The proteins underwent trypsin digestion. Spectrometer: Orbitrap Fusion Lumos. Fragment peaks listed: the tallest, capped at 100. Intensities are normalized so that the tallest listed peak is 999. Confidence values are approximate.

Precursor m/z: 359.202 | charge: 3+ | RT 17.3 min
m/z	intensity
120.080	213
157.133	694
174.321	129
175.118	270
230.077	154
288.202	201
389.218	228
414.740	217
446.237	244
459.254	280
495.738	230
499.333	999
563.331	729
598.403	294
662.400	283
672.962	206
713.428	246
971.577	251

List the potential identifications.
AINDVM(ox)KLR
Confidence: secure

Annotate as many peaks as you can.
y(1)+: 175.12
y(2)+: 288.20
y(4)+: 563.33
y(5)+: 662.40
y(6)++: 389.22
y(7)++: 446.24
y(4)-CH4SO+: 499.33
y(5)-CH4SO+: 598.40
y(6)-CH4SO+: 713.43
a(2)+: 157.13
internal-ND: 230.08

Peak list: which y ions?
y1, y2, y4, y5, y6 and y7.

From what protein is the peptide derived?
Outer-arm dynein gamma (SS50377_25678, A0A9P8RWI0), residues 812 to 820 (shared; other genes: 1).

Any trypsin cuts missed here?
Cleavage was missed after K7, for a total of 1.

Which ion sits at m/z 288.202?
You are looking at y(2)+ at m/z 288.202, which corresponds to the last 2 residues (LR), charge 1+.